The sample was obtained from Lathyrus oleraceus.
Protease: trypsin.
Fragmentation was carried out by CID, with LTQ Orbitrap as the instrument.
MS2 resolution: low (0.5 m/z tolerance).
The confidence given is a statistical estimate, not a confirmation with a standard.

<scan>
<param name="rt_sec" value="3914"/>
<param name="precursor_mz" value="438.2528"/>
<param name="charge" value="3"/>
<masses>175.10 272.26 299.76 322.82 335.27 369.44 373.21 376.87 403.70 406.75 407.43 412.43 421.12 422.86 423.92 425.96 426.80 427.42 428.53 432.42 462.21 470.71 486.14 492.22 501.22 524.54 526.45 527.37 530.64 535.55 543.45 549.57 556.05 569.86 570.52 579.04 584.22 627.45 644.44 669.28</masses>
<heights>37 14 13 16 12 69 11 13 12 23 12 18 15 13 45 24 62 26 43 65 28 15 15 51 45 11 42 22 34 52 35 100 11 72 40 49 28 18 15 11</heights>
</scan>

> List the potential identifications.
SREQPATVLRR, 99%

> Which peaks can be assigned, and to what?
- b10²⁺, 569.86
- parent-H2O³⁺, 432.42
- y9²⁺, 535.55
- b9²⁺, 492.22
- b4, 501.22
- y1, 175.10
- y4, 543.45
- y7²⁺, 406.75
- y5²⁺, 322.82
- y5, 644.44
- y8²⁺, 470.71
- y4²⁺, 272.26
- b7-H2O²⁺, 376.87
- b5²⁺, 299.76
- b6²⁺, 335.27
- b3, 373.21
- b6, 669.28

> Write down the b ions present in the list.
b3, b4, b5, b6, b9 and b10.

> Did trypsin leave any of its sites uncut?
2; cleavage was missed after R2 and R10.

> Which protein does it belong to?
Isocitrate lyase (KIW84_036285, A0A9D4Y472, Pisum sativum), residues 9 to 19.